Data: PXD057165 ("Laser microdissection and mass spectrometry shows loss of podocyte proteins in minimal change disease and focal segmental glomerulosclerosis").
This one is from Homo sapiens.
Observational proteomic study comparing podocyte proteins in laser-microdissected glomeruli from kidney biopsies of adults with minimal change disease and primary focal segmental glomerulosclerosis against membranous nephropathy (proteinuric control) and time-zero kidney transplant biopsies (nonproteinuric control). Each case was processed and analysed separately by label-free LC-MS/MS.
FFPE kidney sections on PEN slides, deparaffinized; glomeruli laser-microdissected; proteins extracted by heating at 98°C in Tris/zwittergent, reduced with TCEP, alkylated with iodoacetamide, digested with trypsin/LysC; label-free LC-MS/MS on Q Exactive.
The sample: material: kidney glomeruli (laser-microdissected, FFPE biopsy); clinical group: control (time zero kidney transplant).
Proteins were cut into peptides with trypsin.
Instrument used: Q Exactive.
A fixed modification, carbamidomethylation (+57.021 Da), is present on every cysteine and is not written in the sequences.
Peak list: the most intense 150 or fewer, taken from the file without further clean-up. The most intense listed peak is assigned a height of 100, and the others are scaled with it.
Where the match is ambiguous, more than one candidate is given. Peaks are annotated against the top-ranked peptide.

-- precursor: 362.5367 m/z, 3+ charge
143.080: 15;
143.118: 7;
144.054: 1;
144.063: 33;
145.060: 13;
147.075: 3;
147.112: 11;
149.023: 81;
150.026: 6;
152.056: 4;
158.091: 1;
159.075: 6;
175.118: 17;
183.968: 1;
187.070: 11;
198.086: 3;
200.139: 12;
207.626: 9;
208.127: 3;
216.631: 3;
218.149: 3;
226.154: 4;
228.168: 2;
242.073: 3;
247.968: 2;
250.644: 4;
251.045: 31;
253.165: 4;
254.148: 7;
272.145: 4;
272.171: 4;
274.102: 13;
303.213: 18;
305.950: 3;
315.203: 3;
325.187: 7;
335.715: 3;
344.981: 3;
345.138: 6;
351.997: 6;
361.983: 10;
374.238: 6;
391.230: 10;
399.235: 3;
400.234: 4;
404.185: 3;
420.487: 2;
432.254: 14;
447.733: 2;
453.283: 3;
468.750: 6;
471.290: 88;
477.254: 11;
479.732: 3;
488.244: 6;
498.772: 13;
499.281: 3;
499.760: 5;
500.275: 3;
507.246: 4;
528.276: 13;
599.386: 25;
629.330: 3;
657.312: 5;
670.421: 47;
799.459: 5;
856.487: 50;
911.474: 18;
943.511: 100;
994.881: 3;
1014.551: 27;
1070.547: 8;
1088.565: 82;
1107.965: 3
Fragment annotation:
143.080: b2
145.060: int. SG
147.112: y1
159.075: int. AS
187.070: int. GE
200.139: y2-H2O
218.149: y2
226.154: int. KP
254.148: int. PK(+27.99)
274.102: int. SGE
325.187: int. PK(+27.99)A
335.715: y6²⁺
345.138: int. ASGE
374.238: y3
391.230: y7-H2O²⁺
400.234: y7²⁺
453.283: y4-H2O
471.290: y4
498.772: y10-H2O²⁺
599.386: y5
670.421: y6
799.459: y7
856.487: y8
943.511: y9
1014.551: y10
Call: AASGEAKPK(+27.99)AK (fairly high)
Mods: formylation on K9
Precursor mass error: +0.5 ppm
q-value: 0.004